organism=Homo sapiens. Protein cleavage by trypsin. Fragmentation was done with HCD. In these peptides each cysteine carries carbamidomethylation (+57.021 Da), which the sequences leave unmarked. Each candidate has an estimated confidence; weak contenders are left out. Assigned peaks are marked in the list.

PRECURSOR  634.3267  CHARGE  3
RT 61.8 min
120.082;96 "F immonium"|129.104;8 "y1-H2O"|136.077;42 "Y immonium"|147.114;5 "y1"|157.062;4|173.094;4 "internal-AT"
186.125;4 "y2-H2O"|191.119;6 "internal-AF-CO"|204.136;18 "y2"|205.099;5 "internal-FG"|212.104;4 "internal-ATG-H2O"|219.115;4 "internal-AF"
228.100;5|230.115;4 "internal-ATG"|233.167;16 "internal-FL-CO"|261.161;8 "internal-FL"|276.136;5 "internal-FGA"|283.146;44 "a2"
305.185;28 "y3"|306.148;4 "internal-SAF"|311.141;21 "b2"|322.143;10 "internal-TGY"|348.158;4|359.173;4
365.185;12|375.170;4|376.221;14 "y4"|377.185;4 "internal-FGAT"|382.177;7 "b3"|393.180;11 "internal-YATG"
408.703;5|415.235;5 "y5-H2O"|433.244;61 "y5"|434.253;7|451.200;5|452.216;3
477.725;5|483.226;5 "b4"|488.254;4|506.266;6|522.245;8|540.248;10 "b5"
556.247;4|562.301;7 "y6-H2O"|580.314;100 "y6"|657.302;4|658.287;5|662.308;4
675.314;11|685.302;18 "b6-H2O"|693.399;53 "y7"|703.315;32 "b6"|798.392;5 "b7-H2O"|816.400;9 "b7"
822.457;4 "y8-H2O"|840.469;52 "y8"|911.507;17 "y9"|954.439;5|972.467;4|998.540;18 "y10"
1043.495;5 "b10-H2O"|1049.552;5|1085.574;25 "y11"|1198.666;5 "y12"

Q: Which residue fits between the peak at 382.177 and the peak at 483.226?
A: Gap: 101.049 | Match: threonine (T) | Residue mass: 101.048

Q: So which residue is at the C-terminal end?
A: Lysine, K.

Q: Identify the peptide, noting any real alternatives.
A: FYATGYISSAFLFGATGK (prob. 99%)